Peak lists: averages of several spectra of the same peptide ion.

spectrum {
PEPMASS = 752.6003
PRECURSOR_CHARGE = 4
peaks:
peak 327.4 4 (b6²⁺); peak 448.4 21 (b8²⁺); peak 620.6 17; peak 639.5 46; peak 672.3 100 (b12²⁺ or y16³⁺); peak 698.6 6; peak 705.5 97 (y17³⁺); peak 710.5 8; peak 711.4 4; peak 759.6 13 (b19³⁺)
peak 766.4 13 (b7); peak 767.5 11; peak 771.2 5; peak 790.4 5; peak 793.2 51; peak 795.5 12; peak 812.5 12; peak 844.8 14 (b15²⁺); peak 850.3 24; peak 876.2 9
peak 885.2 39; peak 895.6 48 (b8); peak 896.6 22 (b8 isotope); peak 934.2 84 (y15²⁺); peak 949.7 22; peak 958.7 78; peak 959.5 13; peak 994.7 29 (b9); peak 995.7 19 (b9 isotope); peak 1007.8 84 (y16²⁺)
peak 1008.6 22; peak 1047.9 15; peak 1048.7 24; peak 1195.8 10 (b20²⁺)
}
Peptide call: SFHAIPIEVFSDTEDEKSY[+79.9663]NIMNIK
Assignment confidence: 0.70
Alternative assignments: SFHAIPIEVFSDTEDEKS[+79.9663]YNIMNIK - 0.10; none of these - 0.20
Positional isomers that this scan does not fully resolve.

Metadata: The biological source of the sample is Plasmodium falciparum. Fragmentation | CID. Expect fragment mass errors of up to 0.5 m/z.